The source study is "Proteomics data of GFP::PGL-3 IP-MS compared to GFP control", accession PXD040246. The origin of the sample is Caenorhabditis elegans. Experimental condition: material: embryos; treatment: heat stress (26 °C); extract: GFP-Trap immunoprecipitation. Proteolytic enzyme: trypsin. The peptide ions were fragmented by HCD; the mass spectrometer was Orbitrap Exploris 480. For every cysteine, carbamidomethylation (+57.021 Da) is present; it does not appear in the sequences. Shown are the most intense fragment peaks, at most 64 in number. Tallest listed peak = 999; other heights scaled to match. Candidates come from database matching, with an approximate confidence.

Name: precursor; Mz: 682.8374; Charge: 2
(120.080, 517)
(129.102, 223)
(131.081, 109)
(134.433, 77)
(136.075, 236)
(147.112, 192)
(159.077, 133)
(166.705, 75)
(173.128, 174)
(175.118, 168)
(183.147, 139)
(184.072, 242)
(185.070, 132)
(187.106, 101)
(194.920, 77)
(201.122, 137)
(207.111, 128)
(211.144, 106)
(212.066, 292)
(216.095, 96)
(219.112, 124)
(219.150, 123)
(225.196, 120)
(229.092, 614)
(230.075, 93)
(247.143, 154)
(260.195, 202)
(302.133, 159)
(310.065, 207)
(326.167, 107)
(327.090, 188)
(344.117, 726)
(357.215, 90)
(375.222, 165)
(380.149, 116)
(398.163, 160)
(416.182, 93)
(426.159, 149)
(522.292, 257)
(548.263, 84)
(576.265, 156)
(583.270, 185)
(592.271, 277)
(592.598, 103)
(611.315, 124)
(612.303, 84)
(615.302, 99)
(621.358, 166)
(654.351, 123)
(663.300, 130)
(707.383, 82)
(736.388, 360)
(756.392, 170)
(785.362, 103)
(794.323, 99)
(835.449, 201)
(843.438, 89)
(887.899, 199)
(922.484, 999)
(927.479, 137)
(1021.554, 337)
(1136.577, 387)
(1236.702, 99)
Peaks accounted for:
147.112 → y1
260.195 → y2
375.222 → y3
522.292 → y4
621.358 → y5
736.388 → y6
835.449 → y7
922.484 → y8
1021.554 → y9
1136.577 → y10
229.092 → b2
344.117 → b3
129.102 → y1-H2O
357.215 → y3-H2O
212.066 → b2-NH3
327.090 → b3-NH3
426.159 → b4-NH3
187.106 → VS internal
219.150 → VF-CO internal
230.075 → ND internal
247.143 → VF internal
302.133 → DVS internal
120.080 → imm F
Best hit: NNDVSVDVFDIK (very strong)
Intensity explained: 56% | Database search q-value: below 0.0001 | Protein: Nuclear pore complex protein 14 (npp-14, Q17602) | Protein's organism: Caenorhabditis elegans | Neutral mass: 1363.660 Da